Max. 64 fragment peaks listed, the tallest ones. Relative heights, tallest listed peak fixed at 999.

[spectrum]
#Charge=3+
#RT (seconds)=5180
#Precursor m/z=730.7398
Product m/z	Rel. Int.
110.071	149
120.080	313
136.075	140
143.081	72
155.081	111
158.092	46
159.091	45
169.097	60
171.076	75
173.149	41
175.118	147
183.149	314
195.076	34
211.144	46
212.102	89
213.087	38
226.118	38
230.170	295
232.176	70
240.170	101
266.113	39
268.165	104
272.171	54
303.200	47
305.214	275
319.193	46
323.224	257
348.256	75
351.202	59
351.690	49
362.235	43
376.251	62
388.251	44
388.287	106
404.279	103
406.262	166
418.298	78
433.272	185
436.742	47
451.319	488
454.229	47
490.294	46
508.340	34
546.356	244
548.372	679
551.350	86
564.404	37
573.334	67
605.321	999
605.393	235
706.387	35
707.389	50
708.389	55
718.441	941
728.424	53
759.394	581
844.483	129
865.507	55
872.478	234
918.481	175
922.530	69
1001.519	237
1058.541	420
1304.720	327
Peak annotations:
m/z 451.319: y1
m/z 548.372: y2
m/z 605.393: y3
m/z 303.200: y3^2+
m/z 718.441: y4
m/z 865.507: y5
m/z 922.530: y6
m/z 433.272: b1
m/z 490.294: b2
m/z 605.321: b3
m/z 759.394: b5
m/z 872.478: b6
m/z 1001.519: b7
m/z 1058.541: b8
m/z 844.483: a6
m/z 143.081: int. P(+15.99)G-28
m/z 155.081: int. PG
m/z 171.076: int. P(+15.99)G
m/z 183.149: int. PI-28
m/z 211.144: int. PI
m/z 213.087: int. DP
m/z 268.165: int. PGI
m/z 454.229: int. PGIEG
m/z 120.080: imm(F)
m/z 305.214: whole tag
Candidates:
1) (+304.21)-QGDPGIEGPIGFP(+15.99)GPK(+304.21) (probable)
Modified residues: a TMTpro tag on the N-terminus, oxidation on P13 and a TMTpro tag on K16
Error: -0.1 ppm
Explained intensity: 65%
Measured neutral mass: 2189.198 Da
Residues the ladder does not order: P4-G5, P9-I10

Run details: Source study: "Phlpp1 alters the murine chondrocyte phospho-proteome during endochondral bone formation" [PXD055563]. Origin (species): Mus musculus. Conditions of this sample: material: chondrocytes; extract: total protein (unenriched); fraction: 02. Enzyme: trypsin. The measurements were made on Orbitrap Fusion Lumos.